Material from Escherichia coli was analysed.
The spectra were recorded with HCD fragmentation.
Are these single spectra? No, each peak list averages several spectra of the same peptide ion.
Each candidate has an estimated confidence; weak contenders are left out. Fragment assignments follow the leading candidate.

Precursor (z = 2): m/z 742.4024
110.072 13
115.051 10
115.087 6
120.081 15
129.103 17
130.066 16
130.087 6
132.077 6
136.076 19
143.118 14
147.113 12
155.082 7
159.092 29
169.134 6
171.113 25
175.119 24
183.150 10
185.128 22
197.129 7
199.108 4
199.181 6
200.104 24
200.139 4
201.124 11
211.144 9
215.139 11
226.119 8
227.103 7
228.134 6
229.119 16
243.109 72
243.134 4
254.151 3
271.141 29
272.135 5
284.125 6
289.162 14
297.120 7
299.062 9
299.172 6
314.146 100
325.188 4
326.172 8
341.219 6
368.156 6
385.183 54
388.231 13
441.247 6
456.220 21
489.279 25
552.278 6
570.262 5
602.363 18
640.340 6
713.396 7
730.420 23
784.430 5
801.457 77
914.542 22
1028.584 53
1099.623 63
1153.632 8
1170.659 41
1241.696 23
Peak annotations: b1 at 115.051, y1 at 175.119, IA internal at 185.128, LT-H2O internal at 197.129, QA internal at 200.104, NI-CO internal at 200.139, TV internal at 201.124, LT internal at 215.139, NI internal at 228.134, b2 at 243.109, QAA internal at 271.141, y2-NH3 at 272.135, y2 at 289.162, b3-NH3 at 297.120, ANI internal at 299.172, b3 at 314.146, b4-NH3 at 368.156, b4 at 385.183, y3 at 388.231, b5 at 456.220, y4 at 489.279, b6 at 570.262, y5 at 602.363, y6-NH3 at 713.396, y6 at 730.420, y7-NH3 at 784.430, y7 at 801.457, y8 at 914.542, y9 at 1028.584, y10 at 1099.623, y11-NH3 at 1153.632, y11 at 1170.659, y12 at 1241.696
Possible peptides: {"[+43.0058]-AQAAANIAQLTVNR": 0.99}
Modifications: carbamylation on the N-terminus | Molecular formula: C61H106N22O21 | Intensity explained: 73% | Residues the ladder does not order: none